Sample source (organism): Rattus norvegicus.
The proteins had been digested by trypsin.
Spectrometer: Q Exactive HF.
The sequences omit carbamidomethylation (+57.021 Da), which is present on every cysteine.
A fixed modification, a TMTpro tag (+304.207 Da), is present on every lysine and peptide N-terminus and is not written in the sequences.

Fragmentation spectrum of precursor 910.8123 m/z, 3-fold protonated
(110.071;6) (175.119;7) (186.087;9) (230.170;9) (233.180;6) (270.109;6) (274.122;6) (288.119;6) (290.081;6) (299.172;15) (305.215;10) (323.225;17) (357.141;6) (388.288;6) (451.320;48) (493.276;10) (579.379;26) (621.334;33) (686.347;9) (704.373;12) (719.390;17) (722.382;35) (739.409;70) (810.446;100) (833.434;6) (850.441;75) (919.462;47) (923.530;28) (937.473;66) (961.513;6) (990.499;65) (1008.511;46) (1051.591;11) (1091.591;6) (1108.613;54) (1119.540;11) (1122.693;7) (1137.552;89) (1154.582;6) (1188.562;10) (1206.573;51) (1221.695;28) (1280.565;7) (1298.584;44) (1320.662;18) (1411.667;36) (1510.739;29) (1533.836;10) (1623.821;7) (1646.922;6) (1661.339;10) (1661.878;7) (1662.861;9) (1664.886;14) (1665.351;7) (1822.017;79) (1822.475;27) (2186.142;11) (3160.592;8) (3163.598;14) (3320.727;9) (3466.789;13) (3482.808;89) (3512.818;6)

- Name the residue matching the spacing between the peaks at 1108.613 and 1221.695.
  Peak-to-peak difference 113.082; matches leucine or isoleucine (L/I), residue mass 113.084.

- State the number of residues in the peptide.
  It contains 19 residues.

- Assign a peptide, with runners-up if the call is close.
  GMQTQSAECLVIGQIACQK
Posterior probability: 0.99
Alternatives: none

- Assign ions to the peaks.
  - 810.446: y4
- 1137.552: b8
- 850.441: b5
- 739.409: y3
- 937.473: b6
- 990.499: b7-H2O
- 1108.613: y7
- 451.320: y1
- 919.462: b6-H2O
- 1008.511: b7
- 722.382: b4
- 621.334: b3
- 923.530: y5
- 1221.695: y8
- 579.379: y2
- 299.172: IGQ internal
- 704.373: b4-H2O
- 1119.540: b8-H2O
- 1051.591: y6
- 305.215: whole tag
- 493.276: b2
- 186.087: GQ internal
- 1280.565: b9-NH3
- 274.122: CL internal
- 270.109: SAE-H2O internal
- 1091.591: y7-NH3
- 288.119: SAE internal
- 290.081: EC internal

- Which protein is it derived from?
  Selenocysteine-specific elongation factor (Eefsec, A0A8I6AN39), residues 108 to 126.

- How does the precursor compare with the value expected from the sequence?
  Expected m/z 910.8126; deviation -0.3 ppm.

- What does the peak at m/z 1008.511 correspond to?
  m/z 1008.511 is b7: the first 7 residues (GMQTQSA), charge 1+.

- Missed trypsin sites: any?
  Zero missed sites.